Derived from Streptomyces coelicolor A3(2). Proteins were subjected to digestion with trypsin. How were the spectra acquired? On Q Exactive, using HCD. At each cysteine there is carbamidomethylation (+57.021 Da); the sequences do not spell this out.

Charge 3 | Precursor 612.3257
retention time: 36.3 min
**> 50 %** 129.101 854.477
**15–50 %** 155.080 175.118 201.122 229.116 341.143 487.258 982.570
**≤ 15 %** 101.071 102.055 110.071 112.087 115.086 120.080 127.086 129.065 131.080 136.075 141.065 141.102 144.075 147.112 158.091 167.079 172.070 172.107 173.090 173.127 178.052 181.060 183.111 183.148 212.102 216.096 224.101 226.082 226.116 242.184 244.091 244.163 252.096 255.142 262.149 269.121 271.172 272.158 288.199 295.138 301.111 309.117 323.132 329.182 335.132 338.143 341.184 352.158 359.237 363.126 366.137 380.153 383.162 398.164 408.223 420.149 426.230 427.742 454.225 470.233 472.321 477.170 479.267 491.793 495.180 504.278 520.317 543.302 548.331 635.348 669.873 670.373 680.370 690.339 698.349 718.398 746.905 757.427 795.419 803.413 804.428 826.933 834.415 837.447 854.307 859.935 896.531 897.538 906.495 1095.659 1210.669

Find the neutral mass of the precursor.
1833.955 Da, calculated as (m/z − 1.00728) × 3.

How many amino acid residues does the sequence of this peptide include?
Length: 18 residues.

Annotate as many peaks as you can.
854.477 y_8, 201.122 a_2, 341.143 internal-PGAD, 982.570 y_9, 229.116 b_2, 175.118 y_1, 226.116 internal-PGA, 1095.659 y_10, 837.447 y_8-NH3, 718.398 y_14++, 757.427 y_7, 102.055 imm. E, 158.091 y_1-NH3, 491.793 y_9++, 244.091 internal-GAD, 269.121 internal-NGP, 427.742 y_8++, 670.373 y_13++ iso1, 212.102 internal-GPG, 398.164 internal-ENGP, 1210.669 y_11, 359.237 y_3, 746.905 y_15++, 795.419 y_16-NH3++, 669.873 y_13++, 112.087 imm. R-NH3, 548.331 y_10++, 288.199 y_2, 472.321 y_4, 383.162 internal-PGNN, 271.172 y_2-NH3, 859.935 y_17-NH3++, 454.225 internal-PGADI, 301.111 internal-ENG

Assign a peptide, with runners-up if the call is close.
VENGPGADIKPGNNLALR (confidence 99%)

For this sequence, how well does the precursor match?
We calculate m/z 612.3305, so the error is -7.9 ppm.

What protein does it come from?
Large ribosomal subunit protein uL2 (rplB, Q9L0D7), residues 117 to 134.

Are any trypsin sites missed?
No site was missed.

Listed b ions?
b2.